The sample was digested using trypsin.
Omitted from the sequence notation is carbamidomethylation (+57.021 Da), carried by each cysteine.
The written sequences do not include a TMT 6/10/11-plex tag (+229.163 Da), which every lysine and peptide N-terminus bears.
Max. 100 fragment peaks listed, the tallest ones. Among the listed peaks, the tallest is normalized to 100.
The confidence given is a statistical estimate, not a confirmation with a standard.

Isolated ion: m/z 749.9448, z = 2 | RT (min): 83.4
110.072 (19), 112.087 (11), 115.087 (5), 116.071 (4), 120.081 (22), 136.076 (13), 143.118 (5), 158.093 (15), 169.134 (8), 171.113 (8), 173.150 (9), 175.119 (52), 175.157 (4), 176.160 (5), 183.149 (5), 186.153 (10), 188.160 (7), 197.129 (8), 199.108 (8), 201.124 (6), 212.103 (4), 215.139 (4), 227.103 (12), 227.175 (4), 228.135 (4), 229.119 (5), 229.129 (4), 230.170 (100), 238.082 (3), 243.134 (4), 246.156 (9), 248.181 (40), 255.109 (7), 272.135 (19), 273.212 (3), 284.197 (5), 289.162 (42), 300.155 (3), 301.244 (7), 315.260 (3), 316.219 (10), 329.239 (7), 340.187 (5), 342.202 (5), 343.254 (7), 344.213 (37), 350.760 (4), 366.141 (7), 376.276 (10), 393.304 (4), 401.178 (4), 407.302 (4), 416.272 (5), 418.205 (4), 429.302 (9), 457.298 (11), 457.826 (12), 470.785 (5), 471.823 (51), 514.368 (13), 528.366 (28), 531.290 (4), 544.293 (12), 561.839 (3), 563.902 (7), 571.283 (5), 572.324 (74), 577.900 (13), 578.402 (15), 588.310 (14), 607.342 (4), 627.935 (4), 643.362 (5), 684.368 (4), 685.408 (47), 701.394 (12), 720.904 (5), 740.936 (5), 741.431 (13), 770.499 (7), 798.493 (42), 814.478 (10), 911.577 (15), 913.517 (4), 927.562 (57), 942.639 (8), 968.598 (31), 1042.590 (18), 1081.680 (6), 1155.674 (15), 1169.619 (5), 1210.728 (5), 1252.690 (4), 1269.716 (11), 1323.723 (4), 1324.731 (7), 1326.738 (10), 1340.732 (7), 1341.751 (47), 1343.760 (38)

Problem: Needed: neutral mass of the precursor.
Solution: It comes to 1497.875 Da, via (m/z − 1.00728) × 2.

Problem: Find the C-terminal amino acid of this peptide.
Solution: The residue is arginine (R).

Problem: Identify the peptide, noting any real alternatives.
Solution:
* NLDLLLGLENR, probability 0.99

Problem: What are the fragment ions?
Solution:
  112.09 immonium R-NH3
  143.12 int. LG-CO
  158.09 y(1)-NH3
  171.11 int. LG
  175.12 y(1)
  201.12 int. LD-CO
  215.14 int. LE-CO
  227.18 int. LL
  229.12 int. LD
  230.17 intact tag
  243.13 int. LE
  272.14 y(2)-NH3
  284.20 int. LLG
  289.16 y(2)
  300.16 int. GLE
  316.22 a(1)
  342.20 int. LDL
  344.21 b(1)
  401.18 y(3)-NH3
  418.21 y(3)
  429.30 a(2)
  457.30 b(2)
  531.29 y(4)
  571.28 y(5)-NH3
  572.32 b(3)
  588.31 y(5)
  684.37 y(6)-NH3
  685.41 b(4)
  701.39 y(6)
  740.94 parent-H2O^2
  741.43 parent-NH3^2
  770.50 a(5)
  798.49 b(5)
  814.48 y(7)
  911.58 b(6)
  927.56 y(8)
  968.60 b(7)
  1042.59 y(9)
  1081.68 b(8)
  1155.67 y(10)
  1210.73 b(9)